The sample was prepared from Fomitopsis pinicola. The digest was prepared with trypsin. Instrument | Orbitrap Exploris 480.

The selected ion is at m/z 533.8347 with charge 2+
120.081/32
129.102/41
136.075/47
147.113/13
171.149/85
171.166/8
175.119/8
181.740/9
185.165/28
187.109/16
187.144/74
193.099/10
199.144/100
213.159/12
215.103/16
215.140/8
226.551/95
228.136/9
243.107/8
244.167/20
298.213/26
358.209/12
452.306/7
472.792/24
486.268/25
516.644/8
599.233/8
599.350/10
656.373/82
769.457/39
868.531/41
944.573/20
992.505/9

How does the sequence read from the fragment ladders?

From precursor m/z 533.8347 and charge 2+, the neutral mass comes to 1065.655 Da.

Stepping through the y ions from the C-terminus, beginning from water plus a proton (19.018):
y1 147.113: +128.095 = K
y2 244.167: +97.054 = P
y3 358.209: +114.042 = N
y? 486.268: +128.059 = maybe Q, or A + G; order not shown
y? 599.350: +113.082 = L/I
y? 656.373: +57.023 = G
y? 769.457: +113.084 = L/I
y? 868.531: +99.074 = V
Beyond the last y ion, up to the whole peptide (MH+): 198.13 = possibly V + V

b ions, from the N-terminus, starting at a proton (1.007):
b2 199.144: +198.137 = possibly V + V
b3 298.213: +99.069 = V

Combined: <gap 198.137>VLGL<gap 128.059>NPK. These steps give only the mass of each gap. L stands for leucine or isoleucine, which have the same mass.

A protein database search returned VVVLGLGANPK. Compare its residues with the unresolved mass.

VV accounts for the 198.137 gap (calc. 198.137).
GA accounts for the 128.059 gap (calc. 128.059).
Peptide mass: 1065.655 Da (calculated).

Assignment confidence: confident, 99%
Identified fragments: y1 = 147.113 | y2 = 244.167 | y3 = 358.209 | y5 = 486.268 | y6 = 599.350 | y7 = 656.373 | y8 = 769.457 | y9 = 868.531 | b2 = 199.144 | b3 = 298.213 | y1-H2O = 129.102 | a2 = 171.149 | VL-CO internal = 185.165 | VL internal = 213.159 | GLG internal = 228.136 | GAN internal = 243.107